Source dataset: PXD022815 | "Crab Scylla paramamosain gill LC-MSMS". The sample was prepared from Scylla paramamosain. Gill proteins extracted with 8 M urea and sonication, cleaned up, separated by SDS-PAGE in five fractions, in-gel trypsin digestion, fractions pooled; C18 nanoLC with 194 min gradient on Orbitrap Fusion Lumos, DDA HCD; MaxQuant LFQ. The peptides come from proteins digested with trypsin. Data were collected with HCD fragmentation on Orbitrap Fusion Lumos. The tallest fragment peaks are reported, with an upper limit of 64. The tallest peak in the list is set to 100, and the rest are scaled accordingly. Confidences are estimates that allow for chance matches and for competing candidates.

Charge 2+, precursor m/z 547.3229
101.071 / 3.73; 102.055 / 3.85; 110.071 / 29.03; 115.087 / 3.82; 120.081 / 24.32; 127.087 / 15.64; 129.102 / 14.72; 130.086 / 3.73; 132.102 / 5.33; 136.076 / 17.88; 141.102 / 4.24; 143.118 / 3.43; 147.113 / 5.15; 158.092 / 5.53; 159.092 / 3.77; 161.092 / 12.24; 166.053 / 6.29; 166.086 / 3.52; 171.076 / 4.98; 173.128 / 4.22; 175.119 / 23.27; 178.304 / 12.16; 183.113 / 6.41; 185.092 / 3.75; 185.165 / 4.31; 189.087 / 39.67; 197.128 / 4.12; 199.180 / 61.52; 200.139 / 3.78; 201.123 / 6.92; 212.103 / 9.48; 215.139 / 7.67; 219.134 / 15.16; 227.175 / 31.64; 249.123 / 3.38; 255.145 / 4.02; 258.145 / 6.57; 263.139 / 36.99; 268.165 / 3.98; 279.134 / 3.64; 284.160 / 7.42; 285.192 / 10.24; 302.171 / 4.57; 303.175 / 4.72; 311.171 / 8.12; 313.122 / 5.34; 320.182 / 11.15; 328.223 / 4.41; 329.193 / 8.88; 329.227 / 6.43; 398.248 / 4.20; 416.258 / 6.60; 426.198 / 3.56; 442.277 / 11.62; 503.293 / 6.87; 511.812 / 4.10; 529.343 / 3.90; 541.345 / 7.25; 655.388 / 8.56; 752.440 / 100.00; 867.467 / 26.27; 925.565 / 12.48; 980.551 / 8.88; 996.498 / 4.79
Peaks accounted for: 175.119 = y1 +R | 329.193 = y3 +GP | 442.277 = y4 +I | 541.345 = y5 +V | 655.388 = y6 +N | 752.440 = y7 +P | 867.467 = y8 +D | 980.551 = y9 +L | 227.175 = b2 +IL | 158.092 = y1-NH3 | 255.145 = y2-NH3 | 199.180 = a2 | 268.165 = int. IGP | 311.171 = int. PNV | 426.198 = int. DPNV
First choice: ILDPNVIGPR
Estimated probability: 0.99
Mass error: +1.9 ppm | Bonds covered: 8 of 9 | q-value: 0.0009 | Taxon: Scylla paramamosain